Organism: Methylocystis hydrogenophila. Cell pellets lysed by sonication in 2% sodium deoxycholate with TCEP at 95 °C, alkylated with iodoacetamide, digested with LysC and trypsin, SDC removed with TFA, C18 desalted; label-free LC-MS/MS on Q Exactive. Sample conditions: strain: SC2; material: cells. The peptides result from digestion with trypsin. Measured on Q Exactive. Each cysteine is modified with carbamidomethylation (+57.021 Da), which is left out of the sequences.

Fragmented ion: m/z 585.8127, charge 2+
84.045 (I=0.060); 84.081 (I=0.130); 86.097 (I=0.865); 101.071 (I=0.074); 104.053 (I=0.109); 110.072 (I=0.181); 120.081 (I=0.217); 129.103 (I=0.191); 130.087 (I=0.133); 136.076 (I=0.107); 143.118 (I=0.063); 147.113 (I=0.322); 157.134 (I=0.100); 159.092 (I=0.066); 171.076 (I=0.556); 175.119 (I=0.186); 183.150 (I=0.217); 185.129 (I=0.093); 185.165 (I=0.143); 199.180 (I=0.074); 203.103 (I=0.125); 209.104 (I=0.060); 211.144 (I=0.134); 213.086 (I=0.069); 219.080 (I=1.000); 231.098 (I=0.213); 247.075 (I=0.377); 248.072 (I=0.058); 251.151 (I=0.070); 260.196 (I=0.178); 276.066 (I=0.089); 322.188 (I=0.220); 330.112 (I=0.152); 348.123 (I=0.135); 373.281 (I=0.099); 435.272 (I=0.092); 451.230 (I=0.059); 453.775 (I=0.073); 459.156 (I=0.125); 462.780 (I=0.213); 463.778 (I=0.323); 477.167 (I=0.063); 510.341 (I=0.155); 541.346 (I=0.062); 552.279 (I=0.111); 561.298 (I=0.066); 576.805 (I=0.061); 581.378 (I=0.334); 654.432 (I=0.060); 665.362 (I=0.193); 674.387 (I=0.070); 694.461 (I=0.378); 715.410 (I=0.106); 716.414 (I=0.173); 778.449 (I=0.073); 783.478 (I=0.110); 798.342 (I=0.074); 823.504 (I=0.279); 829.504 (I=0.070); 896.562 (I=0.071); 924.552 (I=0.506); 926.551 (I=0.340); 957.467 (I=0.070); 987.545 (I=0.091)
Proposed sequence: DMTEIAHILK [99%]
Modified residues: none; Precursor mass error: -0.5 ppm; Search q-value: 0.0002; From protein: DNA-binding response regulator (EHO51_16485, A0A3G8MBN0); Protein positions: 162-171; Precursor neutral mass: 1169.611 Da
Ion assignments: y1 +K at 147.113 | y2 +L at 260.196 | y3 +I at 373.281 | y4 +H at 510.341 | y5 +A at 581.378 | y6 +I at 694.461 | y7 +E at 823.504 | y8 +T at 924.552 | y8++ at 462.780 | b2 +DM at 247.075 | b3 +T at 348.123 | b4 +E at 477.167 | b7 +IAH at 798.342 | y1-H2O at 129.103 | y1-NH3 at 130.087 | y8-H2O++ at 453.775 | b3-H2O at 330.112 | b4-H2O at 459.156 | a2 at 219.080 | prec-H2O++ at 576.805 | int. IA-CO at 157.134 | int. IA at 185.129 | int. TE-CO at 203.103 | int. AH at 209.104 | int. TE-H2O at 213.086 | int. TE at 231.098 | int. HI at 251.151 | int. IAH at 322.188 | int. IAHI at 435.272 | int. EIAH at 451.230 | E-H2O immonium at 84.045 | K-NH3 immonium at 84.081 | L/I immonium at 86.097 | M immonium at 104.053 | H immonium at 110.072